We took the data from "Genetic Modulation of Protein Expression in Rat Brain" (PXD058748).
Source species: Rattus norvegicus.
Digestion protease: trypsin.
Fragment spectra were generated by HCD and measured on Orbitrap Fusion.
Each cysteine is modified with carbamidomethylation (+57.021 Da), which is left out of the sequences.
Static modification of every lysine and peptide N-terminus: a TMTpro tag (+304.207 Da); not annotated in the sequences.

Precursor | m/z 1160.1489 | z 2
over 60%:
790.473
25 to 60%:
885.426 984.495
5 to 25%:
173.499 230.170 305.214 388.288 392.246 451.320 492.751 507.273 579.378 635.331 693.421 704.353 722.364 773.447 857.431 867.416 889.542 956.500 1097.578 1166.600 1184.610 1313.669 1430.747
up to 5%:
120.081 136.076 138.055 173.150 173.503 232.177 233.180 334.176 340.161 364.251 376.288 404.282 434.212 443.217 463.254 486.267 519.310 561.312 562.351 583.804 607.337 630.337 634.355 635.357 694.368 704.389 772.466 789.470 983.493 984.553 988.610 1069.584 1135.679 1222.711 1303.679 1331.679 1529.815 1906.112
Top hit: SDQSYVISFVVPNQK (near certain)
Chemical formula: C93[13C]14H169N21[15N]4O31; Calculated monoisotopic mass: 2318.2767 Da; Intensity explained: 84%; Cleavages seen: 14 of 14; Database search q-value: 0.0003; Taxon: Rattus norvegicus; Neutral mass: 2318.283 Da; Order not shown by the fragments: none
Matched peaks: 451.320 -> y1, 579.378 -> y2, 693.421 -> y3, 790.473 -> y4, 889.542 -> y5, 988.610 -> y6, 1135.679 -> y7, 1222.711 -> y8, 392.246 -> b1, 507.273 -> b2, 635.331 -> b3, 722.364 -> b4, 885.426 -> b5, 984.495 -> b6, 1097.578 -> b7, 1184.610 -> b8, 1331.679 -> b9, 1430.747 -> b10, 1529.815 -> b11, 562.351 -> y2-NH3, 772.466 -> y4-H2O, 773.447 -> y4-NH3, 704.353 -> b4-H2O, 867.416 -> b5-H2O, 1166.600 -> b8-H2O, 1313.669 -> b9-H2O, 364.251 -> a1, 607.337 -> a3, 694.368 -> a4, 857.431 -> a5, 956.500 -> a6, 1069.584 -> a7, 1303.679 -> a9, 334.176 -> internal SFV, 340.161 -> internal PNQ, 463.254 -> internal SYVI, 120.081 -> Imm-F, 136.076 -> Imm-Y, 305.214 -> whole tag